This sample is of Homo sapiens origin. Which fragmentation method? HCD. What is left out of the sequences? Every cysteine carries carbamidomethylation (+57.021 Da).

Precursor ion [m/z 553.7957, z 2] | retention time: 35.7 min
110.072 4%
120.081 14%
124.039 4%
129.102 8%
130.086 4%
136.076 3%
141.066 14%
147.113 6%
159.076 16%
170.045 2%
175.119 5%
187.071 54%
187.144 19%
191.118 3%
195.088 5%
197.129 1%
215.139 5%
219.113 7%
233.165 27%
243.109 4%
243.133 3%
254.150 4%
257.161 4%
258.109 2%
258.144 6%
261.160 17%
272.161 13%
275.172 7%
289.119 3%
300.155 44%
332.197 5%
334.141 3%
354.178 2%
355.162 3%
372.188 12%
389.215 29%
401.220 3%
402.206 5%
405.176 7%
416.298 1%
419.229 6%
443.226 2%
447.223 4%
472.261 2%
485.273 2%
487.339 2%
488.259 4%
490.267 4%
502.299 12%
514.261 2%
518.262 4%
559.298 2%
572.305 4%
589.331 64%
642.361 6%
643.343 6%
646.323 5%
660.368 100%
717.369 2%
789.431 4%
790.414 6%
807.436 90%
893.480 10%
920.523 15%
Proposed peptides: {"GEIFASINQK": "secure"}
Chemical formula: C49H79N13O16; Intensity explained: 84%; From protein: COP9 signalosome complex subunit 3 (COPS3, Q9UNS2); Residues: 345-354; Species: Homo sapiens; Measured neutral mass: 1105.577 Da; Order taken from the database: G1-E2
Annotated peaks: y1+ (147.113), y2+ (275.172), y3+ (389.215), y4+ (502.299), y5+ (589.331), y6+ (660.368), y7+ (807.436), y8+ (920.523), b2+ (187.071), b3+ (300.155), b4+ (447.223), b5+ (518.262), y1-H2O+ (129.102), y1-NH3+ (130.086), y2-H2O+ (257.161), y2-NH3+ (258.144), y3-NH3+ (372.188), y4-NH3+ (485.273), y5-NH3+ (572.305), y6-H2O+ (642.361), y6-NH3+ (643.343), y7-H2O+ (789.431), y7-NH3+ (790.414), a2+ (159.076), a3+ (272.161), a4+ (419.229), a5+ (490.267), internal FA-CO (191.118), internal EI-CO (215.139), internal FA (219.113), internal IF-CO (233.165), internal NQ (243.109), internal EI (243.133), internal IF (261.160), internal IFA (332.197), internal SINQ (443.226), imm(F) (120.081)